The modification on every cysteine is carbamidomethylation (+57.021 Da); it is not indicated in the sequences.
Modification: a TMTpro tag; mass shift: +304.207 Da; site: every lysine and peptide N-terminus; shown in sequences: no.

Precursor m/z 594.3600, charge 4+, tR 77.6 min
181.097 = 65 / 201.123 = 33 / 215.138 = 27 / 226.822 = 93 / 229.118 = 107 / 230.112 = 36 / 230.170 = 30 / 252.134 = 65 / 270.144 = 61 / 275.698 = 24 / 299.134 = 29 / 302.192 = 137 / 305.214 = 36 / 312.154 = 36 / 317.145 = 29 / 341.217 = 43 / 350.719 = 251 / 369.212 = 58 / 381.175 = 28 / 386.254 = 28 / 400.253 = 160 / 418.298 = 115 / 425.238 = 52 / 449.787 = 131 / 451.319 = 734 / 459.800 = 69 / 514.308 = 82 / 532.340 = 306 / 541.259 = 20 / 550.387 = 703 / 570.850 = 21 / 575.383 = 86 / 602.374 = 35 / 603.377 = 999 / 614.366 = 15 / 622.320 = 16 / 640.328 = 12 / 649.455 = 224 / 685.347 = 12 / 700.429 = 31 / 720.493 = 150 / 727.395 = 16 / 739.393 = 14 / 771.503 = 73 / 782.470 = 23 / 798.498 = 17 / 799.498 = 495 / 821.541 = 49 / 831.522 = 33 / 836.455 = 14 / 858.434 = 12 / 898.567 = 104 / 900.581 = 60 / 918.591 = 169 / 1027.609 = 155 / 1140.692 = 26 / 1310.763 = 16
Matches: {"INAPVVEISTQPTAVVK": "confident"}
Formula: C95[13C]14H186N22[15N]4O31; Theoretical neutral mass: 2373.4128 Da; Bond coverage: 14 of 16; Precursor neutral mass: 2373.411 Da; Order taken from the database: S9-Q11
Interpreted peaks: b3 = 603.377; y1 = 451.319; y2 = 550.387; b5 = 799.498; b2 = 532.340; y3 = 649.455; y6 = 918.591; b7 = 1027.609; y4 = 720.493; b1 = 418.298; internal VE = 229.118; b6 = 898.567; a3 = 575.383; a5 = 771.503; y6++ = 459.800; internal PTA-H2O = 252.134; internal PTA = 270.144; y6-H2O = 900.581; internal PTAV = 369.212; internal PVVE = 425.238; y5 = 821.541; intact tag = 305.214; internal TQ = 230.112; internal IS = 201.123; b4 = 700.429; internal STQ-H2O = 299.134; internal STQ = 317.145; b8 = 1140.692; y2++ = 275.698; b5-NH3 = 782.470; b10-H2O = 1310.763

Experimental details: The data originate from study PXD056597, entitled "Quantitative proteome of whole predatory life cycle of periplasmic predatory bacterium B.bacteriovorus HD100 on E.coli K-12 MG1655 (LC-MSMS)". Species of origin: Bdellovibrio bacteriovorus HD100. Sample details: strain: HD100 and K-12 MG1655; material: cell pellet; genotype: wild type; medium: Ca/HEPES buffer. Proteins were cut into peptides with trypsin. Source instrument: Orbitrap Fusion Lumos.